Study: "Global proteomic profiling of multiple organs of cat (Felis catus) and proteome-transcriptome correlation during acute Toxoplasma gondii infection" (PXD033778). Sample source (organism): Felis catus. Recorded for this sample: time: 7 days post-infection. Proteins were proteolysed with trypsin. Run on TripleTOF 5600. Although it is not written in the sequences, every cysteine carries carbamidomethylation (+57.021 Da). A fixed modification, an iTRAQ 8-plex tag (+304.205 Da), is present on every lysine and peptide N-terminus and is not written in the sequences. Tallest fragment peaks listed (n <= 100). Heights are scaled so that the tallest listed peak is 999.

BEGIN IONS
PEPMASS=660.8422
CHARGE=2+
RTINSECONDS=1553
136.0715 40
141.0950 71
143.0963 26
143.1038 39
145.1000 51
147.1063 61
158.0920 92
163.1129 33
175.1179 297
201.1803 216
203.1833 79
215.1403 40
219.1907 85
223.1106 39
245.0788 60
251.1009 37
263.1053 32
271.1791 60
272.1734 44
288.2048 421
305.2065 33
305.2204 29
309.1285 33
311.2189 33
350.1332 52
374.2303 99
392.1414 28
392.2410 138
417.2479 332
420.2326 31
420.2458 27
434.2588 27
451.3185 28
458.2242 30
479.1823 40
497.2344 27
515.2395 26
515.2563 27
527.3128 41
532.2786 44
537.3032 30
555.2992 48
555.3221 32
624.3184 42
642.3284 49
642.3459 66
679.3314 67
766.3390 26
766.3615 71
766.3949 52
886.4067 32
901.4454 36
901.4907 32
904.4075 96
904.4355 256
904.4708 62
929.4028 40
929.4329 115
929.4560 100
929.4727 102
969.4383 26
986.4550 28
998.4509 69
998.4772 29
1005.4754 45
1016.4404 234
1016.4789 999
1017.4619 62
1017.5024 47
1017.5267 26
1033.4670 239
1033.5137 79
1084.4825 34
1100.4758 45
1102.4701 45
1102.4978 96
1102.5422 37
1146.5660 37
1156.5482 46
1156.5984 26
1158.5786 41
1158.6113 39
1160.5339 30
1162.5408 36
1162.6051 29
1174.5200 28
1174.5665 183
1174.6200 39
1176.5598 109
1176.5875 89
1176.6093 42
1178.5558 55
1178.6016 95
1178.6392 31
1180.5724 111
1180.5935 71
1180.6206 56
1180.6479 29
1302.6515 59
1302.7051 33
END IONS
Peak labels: 175.1179 = y1; 288.2048 = y2; 417.2479 = y3; 532.2786 = y4; 679.3314 = y5; 766.3615 = y6; 929.4329 = y7; 392.2410 = b1; 555.2992 = b2; 642.3459 = b3; 904.4355 = b5; 1033.4670 = b6; 1146.5660 = b7; 158.0920 = y1-17; 271.1791 = y2-17; 515.2395 = y4-17; 537.3032 = b2-18; 624.3184 = b3-18; 527.3128 = a2; 1005.4754 = a6; 350.1332 = int(SFD); 392.1414 = int(FDE)
Putative peptide: SYSFDEIR - very strong, 99%
Modifications: only the fixed ones
Molecular formula: C52[13C]7H89N14[15N]O19
Monoisotopic mass: 1319.6664 Da
Precursor mass error: +2.6 ppm
Bonds covered: 7 of 7
From protein: Nicotinamide phosphoribosyltransferase (NAMPT, A0ABI7XB65)
Protein positions: 495-502
Measured neutral mass: 1319.670 Da